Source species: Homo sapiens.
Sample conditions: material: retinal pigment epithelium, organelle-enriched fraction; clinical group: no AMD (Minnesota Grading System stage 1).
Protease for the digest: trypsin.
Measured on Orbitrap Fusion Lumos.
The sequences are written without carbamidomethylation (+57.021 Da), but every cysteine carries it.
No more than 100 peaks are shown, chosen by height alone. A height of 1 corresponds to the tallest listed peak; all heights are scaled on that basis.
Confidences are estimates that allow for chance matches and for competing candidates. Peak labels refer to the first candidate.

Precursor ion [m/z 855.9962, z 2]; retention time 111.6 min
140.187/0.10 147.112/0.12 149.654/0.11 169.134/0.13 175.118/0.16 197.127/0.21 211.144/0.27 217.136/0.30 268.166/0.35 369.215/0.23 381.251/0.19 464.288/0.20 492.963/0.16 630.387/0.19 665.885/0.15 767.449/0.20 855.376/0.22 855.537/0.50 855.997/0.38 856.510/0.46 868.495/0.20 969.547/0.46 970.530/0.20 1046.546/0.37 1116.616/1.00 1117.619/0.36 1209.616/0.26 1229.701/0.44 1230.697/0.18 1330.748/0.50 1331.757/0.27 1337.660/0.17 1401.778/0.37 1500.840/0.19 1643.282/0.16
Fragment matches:
| m/z | ion |
|---|---|
| 169.134 | internal-PV-CO |
| 175.118 | y1 |
| 197.127 | internal-PV |
| 211.144 | b2 |
| 268.166 | internal-PVA |
| 369.215 | internal-PVAT |
| 381.251 | b4 |
| 464.288 | b5-H2O |
| 630.387 | y6 |
| 665.885 | y12++ |
| 767.449 | y7 |
| 855.997 | precursor++ |
| 868.495 | y8 |
| 969.547 | y9 |
| 1116.616 | y10 |
| 1117.619 | y10 isotope |
| 1229.701 | y11 |
| 1230.697 | y11 isotope |
| 1330.748 | y12 |
| 1331.757 | y12 isotope |
| 1401.778 | y13 |
| 1500.840 | y14 |
Rank 1: LPVATIFTTHATLLGR [0.99]
Mass error: -2.9 ppm; Share of listed intensity explained: 68%; Bond coverage: 10 of 15; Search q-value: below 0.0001; From protein: Glycogen [starch] synthase, muscle (GYS1, P13807); Organism: Homo sapiens; Residues whose order the peaks leave open: L1-P2, A11-G15